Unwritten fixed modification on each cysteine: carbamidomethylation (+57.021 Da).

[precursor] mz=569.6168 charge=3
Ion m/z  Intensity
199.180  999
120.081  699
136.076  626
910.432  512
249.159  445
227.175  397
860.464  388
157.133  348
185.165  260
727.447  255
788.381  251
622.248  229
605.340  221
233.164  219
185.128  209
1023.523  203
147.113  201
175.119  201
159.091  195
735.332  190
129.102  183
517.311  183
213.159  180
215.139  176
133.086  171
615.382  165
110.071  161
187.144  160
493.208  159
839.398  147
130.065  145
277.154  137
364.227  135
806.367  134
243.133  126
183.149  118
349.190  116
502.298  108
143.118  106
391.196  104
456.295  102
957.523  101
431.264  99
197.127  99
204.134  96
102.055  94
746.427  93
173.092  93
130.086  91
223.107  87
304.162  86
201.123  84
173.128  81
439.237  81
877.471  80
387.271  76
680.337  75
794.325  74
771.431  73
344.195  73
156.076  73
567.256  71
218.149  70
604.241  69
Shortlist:
* VPFISEDIALECEGK - secure
Molecular formula: C75H119N17O26S | Calculated monoisotopic mass: 1705.8233 Da | Precursor error: +3.1 ppm
Matched peaks: 147.113 -> y1, 204.134 -> y2, 493.208 -> y4, 622.248 -> y5, 735.332 -> y6, 806.367 -> y7, 197.127 -> b2, 344.195 -> b3, 788.381 -> b7, 129.102 -> y1-H2O, 130.086 -> y1-NH3, 604.241 -> y5-H2O, 102.055 -> imm(E), 120.081 -> imm(F)

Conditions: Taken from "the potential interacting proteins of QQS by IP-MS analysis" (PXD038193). The sample derives from Arabidopsis thaliana. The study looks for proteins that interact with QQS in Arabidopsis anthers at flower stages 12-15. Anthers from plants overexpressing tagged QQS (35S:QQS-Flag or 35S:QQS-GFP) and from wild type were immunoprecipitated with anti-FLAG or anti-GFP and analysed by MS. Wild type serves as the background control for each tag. Protease used: trypsin. Mass spectrometer: LTQ. Fragmentation method: HCD.